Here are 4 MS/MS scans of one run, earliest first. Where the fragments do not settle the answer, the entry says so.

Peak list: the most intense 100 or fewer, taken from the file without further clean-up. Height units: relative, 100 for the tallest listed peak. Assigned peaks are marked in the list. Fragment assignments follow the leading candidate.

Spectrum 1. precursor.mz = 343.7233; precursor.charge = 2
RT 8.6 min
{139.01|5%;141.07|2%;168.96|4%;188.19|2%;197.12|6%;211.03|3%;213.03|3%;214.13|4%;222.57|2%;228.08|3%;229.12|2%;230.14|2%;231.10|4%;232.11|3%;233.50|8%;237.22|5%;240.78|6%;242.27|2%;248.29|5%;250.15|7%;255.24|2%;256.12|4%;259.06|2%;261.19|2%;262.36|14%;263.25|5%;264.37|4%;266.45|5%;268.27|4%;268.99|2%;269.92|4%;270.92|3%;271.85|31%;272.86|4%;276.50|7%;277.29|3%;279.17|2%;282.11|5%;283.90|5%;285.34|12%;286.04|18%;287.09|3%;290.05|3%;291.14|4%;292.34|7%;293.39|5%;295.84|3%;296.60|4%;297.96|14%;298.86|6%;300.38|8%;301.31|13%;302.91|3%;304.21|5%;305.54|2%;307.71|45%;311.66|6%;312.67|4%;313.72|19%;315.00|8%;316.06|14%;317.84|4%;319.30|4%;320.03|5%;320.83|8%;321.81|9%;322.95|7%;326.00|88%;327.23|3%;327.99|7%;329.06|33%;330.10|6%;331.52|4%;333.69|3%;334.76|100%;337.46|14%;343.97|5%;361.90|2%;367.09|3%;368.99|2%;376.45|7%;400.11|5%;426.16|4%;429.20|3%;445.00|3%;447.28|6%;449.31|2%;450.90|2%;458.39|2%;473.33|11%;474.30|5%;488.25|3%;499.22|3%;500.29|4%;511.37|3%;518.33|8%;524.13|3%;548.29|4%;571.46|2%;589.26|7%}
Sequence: no confident match

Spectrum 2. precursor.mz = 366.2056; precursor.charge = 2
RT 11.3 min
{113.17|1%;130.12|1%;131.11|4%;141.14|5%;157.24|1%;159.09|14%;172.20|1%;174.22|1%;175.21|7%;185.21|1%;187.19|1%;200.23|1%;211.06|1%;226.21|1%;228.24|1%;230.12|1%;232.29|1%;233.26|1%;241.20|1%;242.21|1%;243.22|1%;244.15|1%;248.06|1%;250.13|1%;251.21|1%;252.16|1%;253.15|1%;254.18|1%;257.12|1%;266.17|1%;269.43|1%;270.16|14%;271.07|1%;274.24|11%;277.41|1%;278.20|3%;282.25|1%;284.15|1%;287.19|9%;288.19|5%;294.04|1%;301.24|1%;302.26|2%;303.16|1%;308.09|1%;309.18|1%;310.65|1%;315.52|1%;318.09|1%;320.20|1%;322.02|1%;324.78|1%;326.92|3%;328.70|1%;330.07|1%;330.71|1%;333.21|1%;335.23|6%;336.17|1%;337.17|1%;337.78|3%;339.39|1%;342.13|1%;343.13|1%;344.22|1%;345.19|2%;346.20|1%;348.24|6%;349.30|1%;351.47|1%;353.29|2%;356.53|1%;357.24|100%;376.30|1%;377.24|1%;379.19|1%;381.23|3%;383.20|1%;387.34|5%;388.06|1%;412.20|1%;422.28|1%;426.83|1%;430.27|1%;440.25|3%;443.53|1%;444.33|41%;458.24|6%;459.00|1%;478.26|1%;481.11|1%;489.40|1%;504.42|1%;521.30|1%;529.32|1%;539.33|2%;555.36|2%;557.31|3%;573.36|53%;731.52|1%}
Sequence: no peptide assigned

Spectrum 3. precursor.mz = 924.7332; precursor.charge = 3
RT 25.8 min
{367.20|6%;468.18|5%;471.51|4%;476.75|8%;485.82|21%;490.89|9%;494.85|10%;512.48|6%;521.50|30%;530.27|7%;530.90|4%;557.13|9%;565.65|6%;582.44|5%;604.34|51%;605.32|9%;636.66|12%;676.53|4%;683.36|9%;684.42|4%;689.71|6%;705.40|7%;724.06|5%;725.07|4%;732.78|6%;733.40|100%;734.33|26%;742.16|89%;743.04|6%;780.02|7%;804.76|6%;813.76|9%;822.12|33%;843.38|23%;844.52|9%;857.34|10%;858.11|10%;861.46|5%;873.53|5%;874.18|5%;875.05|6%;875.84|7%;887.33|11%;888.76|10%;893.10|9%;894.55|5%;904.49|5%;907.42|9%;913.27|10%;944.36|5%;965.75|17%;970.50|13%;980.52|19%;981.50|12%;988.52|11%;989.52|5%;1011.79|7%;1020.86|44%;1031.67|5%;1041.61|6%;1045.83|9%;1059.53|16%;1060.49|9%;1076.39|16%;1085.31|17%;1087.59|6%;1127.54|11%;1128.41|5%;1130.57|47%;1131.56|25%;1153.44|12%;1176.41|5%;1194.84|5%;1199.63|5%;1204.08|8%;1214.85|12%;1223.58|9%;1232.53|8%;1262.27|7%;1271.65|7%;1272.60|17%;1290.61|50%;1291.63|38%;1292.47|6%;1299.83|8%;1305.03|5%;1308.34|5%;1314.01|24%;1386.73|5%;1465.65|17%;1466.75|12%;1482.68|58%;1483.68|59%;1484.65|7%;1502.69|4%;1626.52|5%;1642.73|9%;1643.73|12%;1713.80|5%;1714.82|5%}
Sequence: unidentified

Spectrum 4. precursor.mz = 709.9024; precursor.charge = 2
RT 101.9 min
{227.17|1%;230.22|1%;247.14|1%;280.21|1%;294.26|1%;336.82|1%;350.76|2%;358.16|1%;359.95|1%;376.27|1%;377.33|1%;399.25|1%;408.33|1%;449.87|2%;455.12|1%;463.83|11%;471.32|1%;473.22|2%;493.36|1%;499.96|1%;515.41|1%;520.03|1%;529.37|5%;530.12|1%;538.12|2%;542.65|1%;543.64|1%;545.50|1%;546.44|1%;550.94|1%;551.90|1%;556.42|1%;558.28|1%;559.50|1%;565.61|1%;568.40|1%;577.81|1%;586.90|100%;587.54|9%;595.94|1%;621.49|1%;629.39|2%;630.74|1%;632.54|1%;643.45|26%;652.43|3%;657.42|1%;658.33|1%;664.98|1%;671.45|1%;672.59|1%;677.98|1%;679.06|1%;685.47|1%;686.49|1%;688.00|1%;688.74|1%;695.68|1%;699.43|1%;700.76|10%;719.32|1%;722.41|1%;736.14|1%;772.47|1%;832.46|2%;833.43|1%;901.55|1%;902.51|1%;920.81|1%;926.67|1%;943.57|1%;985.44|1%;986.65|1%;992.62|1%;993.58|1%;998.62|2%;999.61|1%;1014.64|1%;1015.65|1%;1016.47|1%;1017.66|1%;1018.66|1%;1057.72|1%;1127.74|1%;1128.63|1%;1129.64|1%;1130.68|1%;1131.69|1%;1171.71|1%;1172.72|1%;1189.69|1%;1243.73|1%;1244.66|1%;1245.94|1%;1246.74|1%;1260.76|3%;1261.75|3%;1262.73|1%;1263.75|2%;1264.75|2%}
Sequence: no peptide assigned

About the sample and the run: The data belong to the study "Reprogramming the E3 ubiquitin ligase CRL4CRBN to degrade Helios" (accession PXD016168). The sample comes from Homo sapiens. Experimental condition: run type: fraction series; strain: Jurkat; material: cells; health: T-cell acute lymphoblastic leukemia cell line; time: 4 hours; tmt channels: vehicle (DMSO) x3, ALV1 1 µM, ALV2 1 µM; fraction: 14. Peptides were produced with trypsin as the protease. Instrument = Orbitrap Fusion Lumos; fragmentation = CID. Fragment m/z values are accurate only to about 0.5.